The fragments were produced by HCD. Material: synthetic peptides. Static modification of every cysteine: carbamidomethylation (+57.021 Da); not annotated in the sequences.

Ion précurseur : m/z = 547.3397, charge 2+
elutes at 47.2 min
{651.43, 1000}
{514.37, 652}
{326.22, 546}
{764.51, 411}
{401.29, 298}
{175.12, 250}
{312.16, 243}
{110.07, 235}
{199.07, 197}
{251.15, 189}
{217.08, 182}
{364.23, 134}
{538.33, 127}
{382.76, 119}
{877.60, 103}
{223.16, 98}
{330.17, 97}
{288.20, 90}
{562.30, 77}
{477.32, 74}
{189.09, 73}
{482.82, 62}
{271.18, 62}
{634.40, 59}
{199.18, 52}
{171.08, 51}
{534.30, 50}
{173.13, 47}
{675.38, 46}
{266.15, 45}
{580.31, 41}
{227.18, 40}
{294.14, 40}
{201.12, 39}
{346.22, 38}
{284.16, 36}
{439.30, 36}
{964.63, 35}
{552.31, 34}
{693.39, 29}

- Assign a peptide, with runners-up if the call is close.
  ESLLHLLIR (prob. 99%)

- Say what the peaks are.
  - y1, 175.12
- y2, 288.20
- y3, 401.29
- y4, 514.37
- y5, 651.43
- y5 2+, 326.22
- y6, 764.51
- y6 2+, 382.76
- y7, 877.60
- y7 2+, 439.30
- y8, 964.63
- y8 2+, 482.82
- b2, 217.08
- b3, 330.17
- b5, 580.31
- b6, 693.39
- y2-NH3, 271.18
- y5-NH3, 634.40
- b2-H2O, 199.07
- b3-H2O, 312.16
- b5-H2O, 562.30
- b6-H2O, 675.38
- a2, 189.09
- a5, 552.31
- prec-H2O 2+, 538.33
- SL-CO internal, 173.13
- LL-CO internal, 199.18
- SL internal, 201.12
- LH-CO internal, 223.16
- LL internal, 227.18
- LH internal, 251.15
- LLH internal, 364.23
- LLHL internal, 477.32
- imm(H), 110.07

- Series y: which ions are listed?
  y1, y2, y3, y4, y5, y6, y7 and y8.

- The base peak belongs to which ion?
  m/z 651.43 is labelled y5, which refers to the last 5 residues (HLLIR), charge 1+.

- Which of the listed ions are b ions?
  b2, b3, b5 and b6.

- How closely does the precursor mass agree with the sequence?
  The calculated m/z comes out at 547.3400, for an error of -0.6 ppm.